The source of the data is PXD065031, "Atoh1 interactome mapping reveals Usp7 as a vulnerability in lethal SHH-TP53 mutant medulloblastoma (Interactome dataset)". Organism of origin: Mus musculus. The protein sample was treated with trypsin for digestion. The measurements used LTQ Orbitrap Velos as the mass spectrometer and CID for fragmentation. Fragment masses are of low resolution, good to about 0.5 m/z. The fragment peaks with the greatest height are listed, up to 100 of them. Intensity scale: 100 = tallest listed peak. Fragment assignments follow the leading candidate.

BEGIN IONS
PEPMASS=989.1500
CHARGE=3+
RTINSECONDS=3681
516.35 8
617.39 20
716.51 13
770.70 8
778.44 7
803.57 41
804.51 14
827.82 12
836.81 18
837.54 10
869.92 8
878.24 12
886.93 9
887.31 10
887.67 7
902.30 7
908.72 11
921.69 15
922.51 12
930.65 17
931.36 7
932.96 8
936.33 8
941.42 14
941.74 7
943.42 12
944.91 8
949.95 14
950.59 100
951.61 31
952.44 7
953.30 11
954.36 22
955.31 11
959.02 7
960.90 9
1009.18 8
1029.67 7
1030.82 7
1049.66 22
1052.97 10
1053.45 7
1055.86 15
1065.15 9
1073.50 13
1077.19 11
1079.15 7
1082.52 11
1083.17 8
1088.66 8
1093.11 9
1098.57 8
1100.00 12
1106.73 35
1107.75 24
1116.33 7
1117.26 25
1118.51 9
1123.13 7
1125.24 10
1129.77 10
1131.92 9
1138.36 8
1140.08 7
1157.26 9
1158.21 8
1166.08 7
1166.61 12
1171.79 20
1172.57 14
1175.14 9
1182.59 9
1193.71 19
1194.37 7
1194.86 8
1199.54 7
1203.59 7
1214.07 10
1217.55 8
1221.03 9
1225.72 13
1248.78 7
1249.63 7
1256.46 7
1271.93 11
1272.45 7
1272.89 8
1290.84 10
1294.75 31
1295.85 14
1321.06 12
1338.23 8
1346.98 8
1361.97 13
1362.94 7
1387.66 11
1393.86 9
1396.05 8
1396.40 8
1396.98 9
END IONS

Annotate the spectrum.
516.35  y4
617.39  y5
716.51  y6
778.44  b7
803.57  y7
804.51  y7 13C
886.93  b16^2+
930.65  b17^2+
931.36  b9-NH3
936.33  y17^2+
950.59  y8
951.61  y8 13C
959.02  b18^2+
1049.66  y9
1088.66  y10-H2O
1106.73  y10
1107.75  y10 13C
1166.08  b22-H2O^2+
1175.14  b22^2+
1193.71  y11
1225.72  b23^2+
1248.78  y23^2+
1294.75  y12
1295.85  y12 13C
1361.97  y25^2+
1393.86  y13
1396.40  b26^2+

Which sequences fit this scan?
DQPENGHLGFQDSFVTSGVFSVTELVR (almost certain)

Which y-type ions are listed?
y4, y5, y6, y7, y8, y9, y10, y11, y12, y13, y17, y23 and y25.

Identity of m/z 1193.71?
Identity of m/z 1193.71: y11 - the last 11 residues (SGVFSVTELVR), charge 1+.